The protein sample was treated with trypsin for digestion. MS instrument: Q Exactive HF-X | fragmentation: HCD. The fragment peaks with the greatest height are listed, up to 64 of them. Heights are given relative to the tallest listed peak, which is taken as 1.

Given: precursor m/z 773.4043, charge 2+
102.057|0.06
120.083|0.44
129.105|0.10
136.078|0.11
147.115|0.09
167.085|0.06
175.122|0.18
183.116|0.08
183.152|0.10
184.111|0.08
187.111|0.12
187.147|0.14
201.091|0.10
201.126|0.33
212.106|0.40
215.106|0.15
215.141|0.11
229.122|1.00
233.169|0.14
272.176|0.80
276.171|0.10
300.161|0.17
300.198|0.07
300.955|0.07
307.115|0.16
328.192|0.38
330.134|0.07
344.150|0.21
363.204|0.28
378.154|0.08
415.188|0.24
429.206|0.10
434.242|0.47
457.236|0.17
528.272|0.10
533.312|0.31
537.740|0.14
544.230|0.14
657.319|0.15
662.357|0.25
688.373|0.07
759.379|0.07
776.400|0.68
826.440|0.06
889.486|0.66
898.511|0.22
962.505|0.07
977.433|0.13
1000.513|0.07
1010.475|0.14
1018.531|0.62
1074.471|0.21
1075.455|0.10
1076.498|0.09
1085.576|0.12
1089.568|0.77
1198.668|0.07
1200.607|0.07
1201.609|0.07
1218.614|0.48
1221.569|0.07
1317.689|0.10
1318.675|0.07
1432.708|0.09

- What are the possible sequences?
  IDVEAELNEVASTR
Match probability: 99%

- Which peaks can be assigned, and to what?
    229.122 b2
  1089.568 y10
  776.400 y7
  889.486 y8
  1018.531 y9
  1218.614 y11
  434.242 y4
  328.192 b3
  201.126 a2
  533.312 y5
  363.204 y3
  662.357 y6
  415.188 internal DVEA
  344.150 internal DVE
  175.122 y1
  457.236 b4
  300.161 internal VEA
  657.319 b6
  215.106 internal DV
  187.111 internal DV-CO
  201.091 internal EA
  1317.689 y12
  429.206 internal VEAE
  276.171 y2
  528.272 b5
  1432.708 y13
  330.134 internal EAE
  1201.609 y11-H2O M+1
  759.379 y7-NH3
  1200.607 y11-H2O
  300.198 a3
  1000.513 y9-H2O
  102.057 imm. E